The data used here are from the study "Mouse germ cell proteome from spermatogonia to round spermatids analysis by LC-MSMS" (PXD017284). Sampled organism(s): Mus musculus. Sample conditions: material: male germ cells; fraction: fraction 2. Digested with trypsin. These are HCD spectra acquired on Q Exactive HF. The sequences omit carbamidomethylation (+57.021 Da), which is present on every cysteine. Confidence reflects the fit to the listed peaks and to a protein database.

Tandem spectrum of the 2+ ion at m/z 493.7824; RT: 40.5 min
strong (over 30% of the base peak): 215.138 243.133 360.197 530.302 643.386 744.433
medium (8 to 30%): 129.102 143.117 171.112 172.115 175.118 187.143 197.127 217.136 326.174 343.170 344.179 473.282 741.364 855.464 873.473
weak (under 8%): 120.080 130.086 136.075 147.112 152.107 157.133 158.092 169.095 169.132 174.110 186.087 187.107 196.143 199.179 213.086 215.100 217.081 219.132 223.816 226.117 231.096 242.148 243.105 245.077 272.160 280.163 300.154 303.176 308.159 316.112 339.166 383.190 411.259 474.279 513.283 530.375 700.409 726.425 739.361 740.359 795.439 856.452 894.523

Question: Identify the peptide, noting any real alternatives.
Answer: LETLGIGQR - almost certain, 99%

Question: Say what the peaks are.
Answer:
- internal-LG-CO, 143.12
- y1-NH3, 158.09
- internal-LG, 171.11
- y1, 175.12
- internal-GQ, 186.09
- internal-ET-H2O, 213.09
- a2, 215.14
- internal-ET, 231.10
- b2, 243.13
- internal-TLG, 272.16
- y2, 303.18
- y3-NH3, 343.17
- b3, 344.18
- y3, 360.20
- y4, 473.28
- y5, 530.30
- y6, 643.39
- y7-H2O, 726.43
- y7, 744.43
- y8-H2O, 855.46
- y8-NH3, 856.45
- y8, 873.47